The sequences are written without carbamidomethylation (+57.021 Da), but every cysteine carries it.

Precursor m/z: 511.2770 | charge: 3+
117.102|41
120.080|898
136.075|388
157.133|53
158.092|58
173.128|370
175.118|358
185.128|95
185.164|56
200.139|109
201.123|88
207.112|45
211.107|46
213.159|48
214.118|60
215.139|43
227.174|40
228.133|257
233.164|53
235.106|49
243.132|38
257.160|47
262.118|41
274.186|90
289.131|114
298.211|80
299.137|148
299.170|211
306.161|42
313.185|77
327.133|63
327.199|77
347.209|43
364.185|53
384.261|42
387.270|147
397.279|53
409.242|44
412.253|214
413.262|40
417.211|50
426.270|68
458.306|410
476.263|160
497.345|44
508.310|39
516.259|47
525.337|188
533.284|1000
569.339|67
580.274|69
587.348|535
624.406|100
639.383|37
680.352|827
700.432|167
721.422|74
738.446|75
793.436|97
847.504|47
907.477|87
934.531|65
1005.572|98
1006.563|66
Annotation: 175.118 y(1) +R | 274.186 y(2) +V | 387.270 y(3) +L | 458.306 y(4) +A | 587.348 y(5) +E | 700.432 y(6) +L | 847.504 y(7) +F | 934.531 y(8) +S | 1005.572 y(9) +A | 201.123 b(2) +SL | 364.185 b(3) +Y | 158.092 y(1)-NH3 | 257.160 y(2)-NH3 | 569.339 y(5)-H2O | 580.274 b(5)-H2O | 173.128 a(2) | 157.133 internal AL-CO | 185.128 internal AL | 185.164 internal LV-CO | 207.112 internal YA-CO | 213.159 internal LV | 215.139 internal LE-CO | 235.106 internal YA | 243.132 internal LE | 299.137 internal YY-CO | 327.133 internal YY | 120.080 imm F | 136.075 imm Y
Hits:
1. SLYYASFLEALVR [very strong, 99%]
Chemical formula: C73H110N16O20 | Calculated monoisotopic mass: 1530.8082 Da | Precursor mass error: +0.6 ppm | Explained intensity: 50% | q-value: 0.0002
Further peaks fit a co-eluting peptide: VQAILVNIFGGIMR (3+, m/z 510.97): 228.133 b(2) | 299.170 b(3) | 306.161 y(2) | 412.253 b(4) | 476.263 y(4) | 525.337 b(5) | 533.284 y(5) | 624.406 b(6) | 680.352 y(6) | 738.446 b(7) | 793.436 y(7) | 907.477 y(8)

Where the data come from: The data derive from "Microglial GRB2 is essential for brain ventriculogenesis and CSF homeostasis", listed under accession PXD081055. The sample was prepared from Mus musculus. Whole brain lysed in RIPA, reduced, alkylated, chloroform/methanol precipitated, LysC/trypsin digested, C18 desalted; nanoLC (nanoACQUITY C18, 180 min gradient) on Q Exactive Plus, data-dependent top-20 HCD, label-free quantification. The sample: material: whole brain; genotype: wild type (Grb2 fl/fl control). Enzyme: trypsin. MS2 spectra: HCD, acquired on Q Exactive Plus.